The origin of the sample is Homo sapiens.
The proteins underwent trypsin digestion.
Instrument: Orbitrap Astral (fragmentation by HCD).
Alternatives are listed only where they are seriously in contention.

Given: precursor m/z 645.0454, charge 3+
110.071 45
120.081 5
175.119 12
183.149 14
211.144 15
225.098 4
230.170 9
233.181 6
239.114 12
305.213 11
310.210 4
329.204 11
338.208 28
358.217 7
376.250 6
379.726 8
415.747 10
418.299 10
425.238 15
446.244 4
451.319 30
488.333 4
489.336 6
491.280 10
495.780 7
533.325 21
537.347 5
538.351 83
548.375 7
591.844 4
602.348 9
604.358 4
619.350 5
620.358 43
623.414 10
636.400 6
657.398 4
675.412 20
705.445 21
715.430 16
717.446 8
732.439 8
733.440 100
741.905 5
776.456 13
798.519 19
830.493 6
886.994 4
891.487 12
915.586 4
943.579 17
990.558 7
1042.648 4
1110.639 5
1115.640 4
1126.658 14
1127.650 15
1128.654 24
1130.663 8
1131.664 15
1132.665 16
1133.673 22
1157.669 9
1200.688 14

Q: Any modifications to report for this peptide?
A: Reportable modification: yes; a TMTpro tag on the N-terminus and a TMTpro tag on K12.

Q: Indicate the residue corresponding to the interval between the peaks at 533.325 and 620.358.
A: Taking the difference yields 87.033, in agreement with serine (S), residue mass 87.032.

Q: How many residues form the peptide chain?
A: Residue count: 12.

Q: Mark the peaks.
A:
451.319 → y1 +K[TMTpro]
538.351 → y2 +S
675.412 → y3 +H
338.208 → y3++
776.456 → y4 +T
891.487 → y5 +D
446.244 → y5++
990.558 → y6 +V
495.780 → y6++
1200.688 → y8 +PL
657.398 → y9++ +L
418.299 → b1 +[TMTpro]-L
533.325 → b2 +D
620.358 → b3 +S
733.440 → b4 +L
830.493 → b5 +P
943.579 → b6 +L
1042.648 → b7 +V
1157.669 → b8 +D
741.905 → b11++ +THS
329.204 → y3-H2O++
379.726 → y4-H2O++
591.844 → y8-H2O++
602.348 → b3-H2O
715.430 → b4-H2O
705.445 → a4
915.586 → a6
183.149 → internal LP-CO
211.144 → internal LP
225.098 → internal HS
239.114 → internal TH
310.210 → internal PLV
425.238 → internal PLVD
110.071 → imm(H)
305.213 → tag ion

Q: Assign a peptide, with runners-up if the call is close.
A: [TMTpro]-LDSLPLVDTHSK[TMTpro], 99%

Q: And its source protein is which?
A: Vimentin (VIM, P08670), residues 428 to 439.

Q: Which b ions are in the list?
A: b1, b2, b3, b4, b5, b6, b7, b8 and b11.